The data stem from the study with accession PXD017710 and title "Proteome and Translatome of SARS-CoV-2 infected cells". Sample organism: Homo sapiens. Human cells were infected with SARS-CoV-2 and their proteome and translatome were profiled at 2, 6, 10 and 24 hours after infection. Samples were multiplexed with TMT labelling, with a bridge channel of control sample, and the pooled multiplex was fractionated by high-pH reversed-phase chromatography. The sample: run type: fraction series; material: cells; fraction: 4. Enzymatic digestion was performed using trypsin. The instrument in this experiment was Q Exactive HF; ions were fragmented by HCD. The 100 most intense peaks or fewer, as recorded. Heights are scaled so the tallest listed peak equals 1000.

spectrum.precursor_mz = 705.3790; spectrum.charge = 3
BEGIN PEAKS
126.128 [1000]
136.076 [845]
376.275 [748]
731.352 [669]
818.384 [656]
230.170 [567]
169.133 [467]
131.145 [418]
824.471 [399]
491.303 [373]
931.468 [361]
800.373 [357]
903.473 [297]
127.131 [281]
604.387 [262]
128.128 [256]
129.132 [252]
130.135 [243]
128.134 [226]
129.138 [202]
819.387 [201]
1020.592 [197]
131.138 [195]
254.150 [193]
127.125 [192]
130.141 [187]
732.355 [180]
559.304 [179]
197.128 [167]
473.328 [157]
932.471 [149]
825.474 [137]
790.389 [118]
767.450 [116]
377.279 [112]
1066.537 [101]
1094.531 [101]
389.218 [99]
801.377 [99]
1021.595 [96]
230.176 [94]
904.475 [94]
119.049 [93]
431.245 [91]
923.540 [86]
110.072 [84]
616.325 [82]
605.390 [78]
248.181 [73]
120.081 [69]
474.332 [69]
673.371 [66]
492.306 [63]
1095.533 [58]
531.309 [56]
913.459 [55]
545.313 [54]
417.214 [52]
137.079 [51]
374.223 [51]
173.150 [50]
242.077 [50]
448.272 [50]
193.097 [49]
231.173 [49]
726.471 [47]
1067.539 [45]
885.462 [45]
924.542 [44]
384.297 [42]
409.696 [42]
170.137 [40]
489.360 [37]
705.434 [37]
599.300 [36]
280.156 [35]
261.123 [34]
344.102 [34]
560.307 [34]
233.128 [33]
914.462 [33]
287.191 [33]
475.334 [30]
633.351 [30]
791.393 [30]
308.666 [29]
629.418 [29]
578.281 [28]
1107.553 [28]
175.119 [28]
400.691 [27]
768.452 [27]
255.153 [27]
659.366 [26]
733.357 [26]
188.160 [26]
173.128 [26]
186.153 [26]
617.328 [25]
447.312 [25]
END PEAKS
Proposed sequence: [TMT6plex]-GSGQGDSLYPVGYLDK[TMT6plex] - 0.99
Modified residues: a TMT 6/10/11-plex tag on the N-terminus and a TMT 6/10/11-plex tag on K16; Molecular formula: C89[13C]8H150N20[15N]2O30; Theoretical neutral mass: 2113.1097 Da; Precursor error: +2.6 ppm; Bonds covered: 15 of 15; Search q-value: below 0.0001; Source protein: ER membrane protein complex subunit 4 (EMC4, Q5J8M3)
Matched peaks: 126.13 tag reporter, 127.13 tag reporter, 127.13 tag reporter, 128.13 tag reporter, 128.13 tag reporter, 129.13 tag reporter, 129.14 tag reporter, 130.14 tag reporter, 130.14 tag reporter, 131.14 tag reporter, 131.15 tag reporter, 136.08 imm Y, 137.08 imm Y isotope, 169.13 int PV-CO, 170.14 int PV-CO isotope, 197.13 int PV, 230.17 tag ion, 231.17 tag ion isotope, 233.13 int YP-CO, 254.15 int PVG, 255.15 int PVG isotope, 261.12 int YP, 287.19 b1, 374.22 b2, 376.28 y1, 377.28 y1 isotope, 417.21 int YPVG, 431.25 b3, 491.30 y2, 492.31 y2 isotope, 531.31 a4, 559.30 b4, 560.31 b4 isotope, 599.30 b5-NH3, 604.39 y3, 605.39 y3 isotope, 616.33 b5, 617.33 b5 isotope, 731.35 b6, 732.36 b6 isotope, 733.36 b6 2nd isotope, 767.45 y4, 768.45 y4 isotope, 790.39 a7, 791.39 a7 isotope, 800.37 b7-H2O, 801.38 b7-H2O isotope, 818.38 b7, 819.39 b7 isotope, 824.47 y5, 825.47 y5 isotope, 903.47 a8, 904.48 a8 isotope, 913.46 b8-H2O, 914.46 b8-H2O isotope, 923.54 y6, 924.54 y6 isotope, 931.47 b8, 932.47 b8 isotope, 1020.59 y7, 1021.60 y7 isotope, 1066.54 a9, 1067.54 a9 isotope, 1094.53 b9, 1095.53 b9 isotope